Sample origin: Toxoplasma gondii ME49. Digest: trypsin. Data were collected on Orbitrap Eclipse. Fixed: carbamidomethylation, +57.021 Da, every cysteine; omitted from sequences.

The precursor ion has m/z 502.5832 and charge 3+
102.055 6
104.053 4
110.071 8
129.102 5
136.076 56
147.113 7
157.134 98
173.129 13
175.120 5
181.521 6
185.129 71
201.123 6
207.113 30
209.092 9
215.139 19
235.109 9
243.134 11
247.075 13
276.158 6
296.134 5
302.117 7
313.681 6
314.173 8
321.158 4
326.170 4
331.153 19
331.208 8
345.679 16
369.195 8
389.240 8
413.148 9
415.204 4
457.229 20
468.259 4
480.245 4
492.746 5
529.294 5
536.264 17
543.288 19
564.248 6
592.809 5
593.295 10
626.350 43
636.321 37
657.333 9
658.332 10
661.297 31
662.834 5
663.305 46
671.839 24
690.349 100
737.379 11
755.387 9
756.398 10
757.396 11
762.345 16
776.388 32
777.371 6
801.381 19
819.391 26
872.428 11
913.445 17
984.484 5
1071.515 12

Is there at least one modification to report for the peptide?
Modifications to report: none.

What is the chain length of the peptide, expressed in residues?
Residue count: 14.

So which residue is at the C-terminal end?
Residue: arginine (R).

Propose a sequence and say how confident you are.
1) YASISAHLGSEQSR	0.99

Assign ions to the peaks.
175.120	y1
663.305	y6
776.388	y7
913.445	y8
457.229	y8++
984.484	y9
492.746	y9++
1071.515	y10
536.264	y10++
592.809	y11++
636.321	y12++
671.839	y13++
235.109	b2
593.295	b6
662.834	y13-H2O++
207.113	a2
296.134	internal SAH
102.055	imm(E)
110.071	imm(H)
136.076	imm(Y)
Likely interfering peptide: ALEPGM[+15.9949]LEK, charge 2, m/z 502.26; its peaks: y1 147.113, b2 185.129, y2 276.158, b3 314.173, y3 389.240, y6 690.349, y7 819.391